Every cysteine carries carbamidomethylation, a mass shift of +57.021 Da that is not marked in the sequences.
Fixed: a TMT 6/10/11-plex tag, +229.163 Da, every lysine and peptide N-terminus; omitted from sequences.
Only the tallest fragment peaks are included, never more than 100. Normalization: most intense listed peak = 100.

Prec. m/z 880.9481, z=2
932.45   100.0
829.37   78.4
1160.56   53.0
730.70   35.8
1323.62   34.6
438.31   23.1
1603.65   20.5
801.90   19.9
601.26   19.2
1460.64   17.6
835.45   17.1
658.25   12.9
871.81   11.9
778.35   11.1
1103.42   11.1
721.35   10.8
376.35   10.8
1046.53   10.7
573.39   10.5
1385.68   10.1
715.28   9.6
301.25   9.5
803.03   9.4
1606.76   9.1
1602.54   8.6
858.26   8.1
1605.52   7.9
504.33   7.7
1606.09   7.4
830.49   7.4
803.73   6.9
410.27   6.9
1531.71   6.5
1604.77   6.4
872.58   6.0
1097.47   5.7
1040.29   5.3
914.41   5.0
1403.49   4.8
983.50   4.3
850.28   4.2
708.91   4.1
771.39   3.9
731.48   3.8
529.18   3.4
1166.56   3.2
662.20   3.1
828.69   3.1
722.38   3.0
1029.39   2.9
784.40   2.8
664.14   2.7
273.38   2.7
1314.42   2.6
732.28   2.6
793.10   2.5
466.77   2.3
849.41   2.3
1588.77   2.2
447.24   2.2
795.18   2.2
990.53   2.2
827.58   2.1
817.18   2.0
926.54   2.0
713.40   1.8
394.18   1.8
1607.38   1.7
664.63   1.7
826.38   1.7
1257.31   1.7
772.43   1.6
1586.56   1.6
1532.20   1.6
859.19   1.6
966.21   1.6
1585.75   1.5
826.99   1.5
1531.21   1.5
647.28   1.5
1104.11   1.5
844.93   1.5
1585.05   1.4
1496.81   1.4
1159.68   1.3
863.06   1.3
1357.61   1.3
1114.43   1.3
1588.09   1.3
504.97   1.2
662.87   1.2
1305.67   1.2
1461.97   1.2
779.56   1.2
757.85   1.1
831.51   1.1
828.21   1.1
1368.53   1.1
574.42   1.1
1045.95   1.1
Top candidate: AHYGGNPGGGCGAK [secure, 99%]
PTMs: only the fixed ones
Formula: C69[13C]8H119N21[15N]2O22S
Explained intensity: 71%
Cleavages seen: 13 of 13
Ions assigned: y1 = 376.35; y2 = 447.24; y3 = 504.33; y5 = 721.35; y6 = 778.35; y7 = 835.45; y8 = 932.45; y8 2+ = 466.77; y9 = 1046.53; y10 = 1103.42; y11 = 1160.56; y12 = 1323.62; y12 2+ = 662.20; y13 = 1460.64; y13 2+ = 730.70; b1 = 301.25; b2 = 438.31; b3 = 601.26; b4 = 658.25; b5 = 715.28; b6 = 829.37; b8 = 983.50; b10 = 1097.47; b12 = 1314.42; b13 = 1385.68; y8-H2O = 914.41; y9-NH3 = 1029.39; a2 = 410.27; a3 = 573.39; parent-H2O 2+ = 871.81; y5 isotope = 722.38; b6 isotope = 830.49

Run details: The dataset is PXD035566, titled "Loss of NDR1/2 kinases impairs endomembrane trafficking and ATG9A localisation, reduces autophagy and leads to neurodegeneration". Material from Mus musculus was analysed. Experimental condition: strain: C57BL/6J background; material: hippocampus; time: postnatal day 20; extract: total proteome (phospho-enrichment flow-through), high-pH reversed-phase fraction; tmt mix: 5 control and 5 Ndr1/2 double knockout hippocampi; fraction: high-pH fraction 4. The digest was prepared with trypsin. The fragmentation method was CID, and the measurements were made on Orbitrap Eclipse. MS2 resolution: low (0.5 m/z tolerance).